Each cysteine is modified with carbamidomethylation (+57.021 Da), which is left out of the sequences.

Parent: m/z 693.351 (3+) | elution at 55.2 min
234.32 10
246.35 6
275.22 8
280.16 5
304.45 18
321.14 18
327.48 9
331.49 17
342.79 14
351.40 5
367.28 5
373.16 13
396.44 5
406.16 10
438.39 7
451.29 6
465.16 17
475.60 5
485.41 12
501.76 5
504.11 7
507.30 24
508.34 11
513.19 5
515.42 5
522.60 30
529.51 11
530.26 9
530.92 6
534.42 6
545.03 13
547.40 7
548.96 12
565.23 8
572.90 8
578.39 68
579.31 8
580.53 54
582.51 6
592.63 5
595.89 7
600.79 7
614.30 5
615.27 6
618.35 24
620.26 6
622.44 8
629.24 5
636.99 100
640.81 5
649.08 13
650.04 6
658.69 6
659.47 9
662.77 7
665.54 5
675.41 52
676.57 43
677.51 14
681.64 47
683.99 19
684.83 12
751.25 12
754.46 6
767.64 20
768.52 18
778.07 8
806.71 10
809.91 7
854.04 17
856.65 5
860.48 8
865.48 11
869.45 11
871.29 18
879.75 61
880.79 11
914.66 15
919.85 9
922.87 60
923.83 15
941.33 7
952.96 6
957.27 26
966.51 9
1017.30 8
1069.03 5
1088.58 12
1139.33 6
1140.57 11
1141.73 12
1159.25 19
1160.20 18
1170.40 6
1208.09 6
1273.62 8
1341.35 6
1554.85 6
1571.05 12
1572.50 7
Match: ITGTTANADTAAAILDAWSSK
Probability: 99%
Runners-up: none found
Modified residues: none | Cleavages seen: 12 of 20 | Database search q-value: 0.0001 | Measured neutral mass: 2077.031 Da | Order not fixed by the main ion series: I1-T4, T5-A6, A8-A11, L15-D16
Peak labels: 234.32 is y2, 321.14 is y3, 373.16 is b4, 507.30 is y4, 545.03 is b12²⁺, 578.39 is y5, 579.31 is y5 isotope, 580.53 is b13²⁺, 636.99 is b14²⁺, 659.47 is b7, 751.25 is b16²⁺, 767.64 is y15²⁺, 879.75 is b18²⁺, 922.87 is b19²⁺, 966.51 is b20²⁺, 1017.30 is b11, 1088.58 is b12

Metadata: Sample: Verticillium longisporum. Recorded for this sample: strain: Vl43; material: culture supernatant (exoproteome); medium: simulated xylem medium; time: 4 days in test medium after 4 days pre-culture. Enzyme used for proteolysis: trypsin. Fragmentation: CID; instrument: LTQ Orbitrap Velos. Low-resolution MS/MS; allow 0.5 m/z on fragment masses.